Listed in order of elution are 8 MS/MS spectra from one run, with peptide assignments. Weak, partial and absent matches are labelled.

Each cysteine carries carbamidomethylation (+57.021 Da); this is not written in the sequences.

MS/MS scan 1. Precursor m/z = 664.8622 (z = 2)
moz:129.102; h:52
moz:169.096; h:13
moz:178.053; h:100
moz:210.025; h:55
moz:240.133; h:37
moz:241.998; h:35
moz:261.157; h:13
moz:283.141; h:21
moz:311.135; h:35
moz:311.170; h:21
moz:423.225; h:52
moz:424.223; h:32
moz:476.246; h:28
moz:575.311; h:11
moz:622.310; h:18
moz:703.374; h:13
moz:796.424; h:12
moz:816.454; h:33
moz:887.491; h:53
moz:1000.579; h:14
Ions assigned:
y1-H2O: 129.102
y2: 261.157
b4-H2O: 311.135
b5-H2O: 424.223
y4: 476.246
y5: 575.311
y6: 703.374
y7: 816.454
y8: 887.491
y9: 1000.579
Peptide call: EAGALALQVSQNK
Posterior probability: 0.99
Calculated mass: 1327.7096 Da | Error: +0.2 ppm | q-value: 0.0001

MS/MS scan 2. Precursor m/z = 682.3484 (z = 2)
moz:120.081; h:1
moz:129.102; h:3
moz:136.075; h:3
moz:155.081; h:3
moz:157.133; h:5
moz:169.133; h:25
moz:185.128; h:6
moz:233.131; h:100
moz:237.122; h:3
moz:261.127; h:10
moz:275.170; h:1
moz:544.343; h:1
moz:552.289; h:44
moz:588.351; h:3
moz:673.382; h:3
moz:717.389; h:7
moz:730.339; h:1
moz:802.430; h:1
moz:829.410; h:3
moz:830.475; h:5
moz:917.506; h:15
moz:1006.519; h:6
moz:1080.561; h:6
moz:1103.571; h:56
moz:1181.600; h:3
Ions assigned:
imm. F: 120.081
y1-H2O: 129.102
internal-PG: 155.081
a2: 233.131
b2: 261.127
y3: 275.170
y6: 544.343
y11(2+): 552.289
y7: 673.382
y8: 802.430
y10: 1006.519
y11: 1103.571
Peptide call: M[Oxidation]IPGFEEGLVGAK
Posterior probability: 0.99
Calculated mass: 1362.6853 Da | Error: -2.3 ppm | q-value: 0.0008

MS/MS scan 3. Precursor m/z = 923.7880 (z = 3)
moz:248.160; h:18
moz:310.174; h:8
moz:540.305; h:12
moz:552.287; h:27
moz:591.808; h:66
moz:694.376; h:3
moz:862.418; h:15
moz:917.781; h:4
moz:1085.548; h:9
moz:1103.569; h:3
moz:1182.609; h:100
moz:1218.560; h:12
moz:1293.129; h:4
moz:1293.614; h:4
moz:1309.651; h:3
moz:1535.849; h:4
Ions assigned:
y2: 248.160
y10(2+): 540.305
y6: 694.376
parent-H2O(3+): 917.781
b11: 1218.560
y23(2+): 1293.129
y12: 1309.651
Peptide call: AICEETKASIDIEDDGSIKIFGETK
Posterior probability: 0.90
Calculated mass: 2768.3426 Da | Error: -0.2 ppm | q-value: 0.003

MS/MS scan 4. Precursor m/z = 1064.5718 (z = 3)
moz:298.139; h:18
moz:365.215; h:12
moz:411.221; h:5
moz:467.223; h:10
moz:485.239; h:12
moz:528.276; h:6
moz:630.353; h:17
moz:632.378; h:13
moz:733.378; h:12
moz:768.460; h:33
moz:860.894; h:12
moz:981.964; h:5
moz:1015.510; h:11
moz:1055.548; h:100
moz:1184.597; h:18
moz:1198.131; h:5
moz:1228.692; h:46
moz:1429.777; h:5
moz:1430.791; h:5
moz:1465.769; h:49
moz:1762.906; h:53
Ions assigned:
internal-PAE: 298.139
internal-VPAP: 365.215
internal-AEPL: 411.221
b6-H2O: 485.239
y10(2+): 528.276
y6: 630.353
y14(2+): 733.378
y10: 1055.548
y11: 1184.597
b16: 1429.777
b16 13C: 1430.791
y14: 1465.769
y17: 1762.906
Peptide call: AATTSAPVVPAPVPAVPAEPLAEPAQEPATSVR
Posterior probability: 0.60

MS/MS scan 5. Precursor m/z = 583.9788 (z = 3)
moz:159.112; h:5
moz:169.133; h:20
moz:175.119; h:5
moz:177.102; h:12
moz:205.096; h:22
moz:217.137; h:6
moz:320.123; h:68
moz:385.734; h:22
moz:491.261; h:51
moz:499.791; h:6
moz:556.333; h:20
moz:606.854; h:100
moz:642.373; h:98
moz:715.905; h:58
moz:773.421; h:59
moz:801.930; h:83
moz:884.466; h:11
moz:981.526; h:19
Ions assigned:
y1: 175.119
a2: 177.102
b2: 205.096
b3: 320.123
y7(2+): 385.734
y9(2+): 499.791
y10(2+): 556.333
y11(2+): 606.854
y12(2+): 642.373
y13(2+): 715.905
y14(2+): 773.421
y15(2+): 801.930
Peptide call: FGDFATIVEARPITGR
Posterior probability: 0.99
Calculated mass: 1748.9210 Da | Error: -3.7 ppm | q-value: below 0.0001

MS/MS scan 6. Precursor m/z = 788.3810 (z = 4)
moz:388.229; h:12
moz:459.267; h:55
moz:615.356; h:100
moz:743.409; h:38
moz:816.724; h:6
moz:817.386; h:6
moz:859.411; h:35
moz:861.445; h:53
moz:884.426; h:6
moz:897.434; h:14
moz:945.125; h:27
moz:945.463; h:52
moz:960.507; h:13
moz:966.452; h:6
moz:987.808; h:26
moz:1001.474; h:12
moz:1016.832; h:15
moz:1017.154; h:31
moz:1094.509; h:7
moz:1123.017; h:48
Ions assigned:
y4: 388.229
y5: 459.267
y7: 615.356
y8: 743.409
b8-NH3: 817.386
b15(2+): 884.426
b17(2+): 1001.474
b19(2+): 1094.509
b20(2+): 1123.017
Peptide call: IGDLSNHPYREWIGEYAGEGYQGVAAAAR
Posterior probability: 0.90
Calculated mass: 3149.4955 Da | Error: -0.2 ppm | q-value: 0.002

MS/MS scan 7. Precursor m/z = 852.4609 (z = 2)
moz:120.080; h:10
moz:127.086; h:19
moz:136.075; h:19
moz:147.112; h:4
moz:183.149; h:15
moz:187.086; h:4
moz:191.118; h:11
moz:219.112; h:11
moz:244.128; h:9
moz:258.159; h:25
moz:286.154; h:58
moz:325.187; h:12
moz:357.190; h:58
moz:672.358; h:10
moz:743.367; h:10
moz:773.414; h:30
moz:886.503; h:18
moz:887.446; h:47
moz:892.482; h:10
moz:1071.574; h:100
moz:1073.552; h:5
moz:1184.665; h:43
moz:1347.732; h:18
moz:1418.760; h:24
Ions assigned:
imm. Y: 136.075
y1: 147.112
a2: 258.159
b2: 286.154
b3: 357.190
y7: 672.358
y8: 773.414
y9: 886.503
y11: 1071.574
y12: 1184.665
y13: 1347.732
y14: 1418.760
Peptide call: VWAYLGQLTSQGGPVK
Posterior probability: 0.99
Calculated mass: 1702.9043 Da | Error: +1.8 ppm | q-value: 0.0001

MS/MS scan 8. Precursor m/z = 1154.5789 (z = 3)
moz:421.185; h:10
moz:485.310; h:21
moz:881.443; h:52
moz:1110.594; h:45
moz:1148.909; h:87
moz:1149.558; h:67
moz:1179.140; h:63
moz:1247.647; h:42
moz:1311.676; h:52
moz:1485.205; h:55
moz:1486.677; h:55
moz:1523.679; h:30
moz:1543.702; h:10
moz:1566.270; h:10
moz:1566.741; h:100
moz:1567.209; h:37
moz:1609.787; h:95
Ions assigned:
b8: 881.443
y10: 1110.594
parent-NH3(3+): 1148.909
y11: 1247.647
b13: 1486.677
b14: 1543.702
b28(2+): 1566.270
y14: 1609.787
Peptide call: IRVGNPEDENTNFGPLVSFQHMESVLGYIAK
Posterior probability: 0.60

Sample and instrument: The origin of the sample is Pseudomonas putida KT2440. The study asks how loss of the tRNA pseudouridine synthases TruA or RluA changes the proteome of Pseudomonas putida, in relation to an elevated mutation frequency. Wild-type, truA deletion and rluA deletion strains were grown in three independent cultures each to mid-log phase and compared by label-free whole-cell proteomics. Recorded for this sample: strain: PaW85 (KT2440 isogenic); material: whole cells; genotype: rluA deletion; medium: M9 glucose + casamino acids; time: mid-log phase. Protein cleavage by trypsin. MS instrument: LTQ Orbitrap XL.